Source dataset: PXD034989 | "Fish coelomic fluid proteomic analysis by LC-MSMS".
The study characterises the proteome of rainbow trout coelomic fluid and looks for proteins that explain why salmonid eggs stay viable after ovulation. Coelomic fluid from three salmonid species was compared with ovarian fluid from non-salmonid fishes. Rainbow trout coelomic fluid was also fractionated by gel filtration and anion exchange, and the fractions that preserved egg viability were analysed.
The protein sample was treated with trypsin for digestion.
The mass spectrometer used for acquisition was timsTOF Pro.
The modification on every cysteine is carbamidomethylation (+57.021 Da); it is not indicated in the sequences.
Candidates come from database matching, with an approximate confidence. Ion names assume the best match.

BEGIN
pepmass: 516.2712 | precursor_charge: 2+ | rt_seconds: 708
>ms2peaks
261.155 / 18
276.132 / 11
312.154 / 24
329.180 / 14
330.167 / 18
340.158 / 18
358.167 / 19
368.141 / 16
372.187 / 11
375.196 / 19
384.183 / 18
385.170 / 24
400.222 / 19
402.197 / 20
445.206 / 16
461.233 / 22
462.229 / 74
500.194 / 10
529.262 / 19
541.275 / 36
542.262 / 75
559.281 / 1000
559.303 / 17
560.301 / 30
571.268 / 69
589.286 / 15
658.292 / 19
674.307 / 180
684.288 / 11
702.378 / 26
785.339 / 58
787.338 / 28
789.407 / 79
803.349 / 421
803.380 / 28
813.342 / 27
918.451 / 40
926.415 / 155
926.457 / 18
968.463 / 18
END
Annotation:
261.155  y2 +NK
461.233  y4 +AE
589.286  y5 +Q
702.378  y6 +I
789.407  y7 +S
918.451  y8 +E
330.167  b3 +LES
372.187  y3-H2O
312.154  b3-H2O
Proposed sequence: LESIQAENK
Probability correct: 0.90
Calculated monoisotopic mass: 1030.5295 Da; Precursor error: -1.6 ppm; Share of listed intensity explained: 9%; Bonds covered: 6 of 8; Measured neutral mass: 1030.528 Da; Residues the ladder does not order: A6-E7, N8-K9
Likely also present: NIEDPSAER (2+, m/z 515.74): y3 375.196, y4 462.229, y5 559.281, y6 674.307, y7 803.349